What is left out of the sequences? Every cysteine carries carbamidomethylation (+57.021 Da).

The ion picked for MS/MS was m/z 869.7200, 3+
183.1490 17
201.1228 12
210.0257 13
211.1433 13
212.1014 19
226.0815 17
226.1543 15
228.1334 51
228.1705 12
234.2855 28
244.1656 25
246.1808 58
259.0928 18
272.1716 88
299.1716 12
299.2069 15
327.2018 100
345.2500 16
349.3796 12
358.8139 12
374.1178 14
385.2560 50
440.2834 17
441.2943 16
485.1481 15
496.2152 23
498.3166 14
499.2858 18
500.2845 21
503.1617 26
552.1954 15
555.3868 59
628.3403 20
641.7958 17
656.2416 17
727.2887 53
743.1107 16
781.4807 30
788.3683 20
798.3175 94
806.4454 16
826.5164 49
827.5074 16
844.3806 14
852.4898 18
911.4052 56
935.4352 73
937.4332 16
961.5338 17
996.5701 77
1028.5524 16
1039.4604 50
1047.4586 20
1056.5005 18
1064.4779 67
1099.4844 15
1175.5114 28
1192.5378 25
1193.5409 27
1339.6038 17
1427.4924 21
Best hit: ASEHACAALQNNFQEFCQDLPR as its M+1 isotope
How sure: 0.50
Runners-up: ASEHACAALQNN[Deamidated]FQEFCQDLPR (0.25); ASEHACAALQN[Deamidated]NFQEFCQDLPR (0.10)
Neutral mass: 2606.138 Da (M+1 peak)
Ion assignments under the best match: 798.32 = b(8) | 272.17 = y(2) | 935.44 = y(7) | 1064.48 = y(8) | 911.41 = b(9) | 727.29 = b(7) | 385.26 = y(3) | 1039.46 = b(10) | 1175.51 = y(9)-NH3 | 1193.54 = y(9) isotope | 1192.54 = y(9) | 496.22 = b(5) | 500.28 = y(4) | 1047.46 = y(8)-NH3 | 628.34 = y(5) | 788.37 = y(6) | 656.24 = b(6) | 183.15 = LP-CO internal | 1339.60 = y(10) | 211.14 = LP internal

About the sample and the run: Source species: Homo sapiens. Recorded for this sample: material: lung tissue; clinical group: adjacent non-tumor lung; method: label-free LC-MS/MS, Q Exactive, basic reversed-phase fractionation; fraction: bRPLC fraction 08. Cleaved with trypsin. Fragmentation technique: HCD.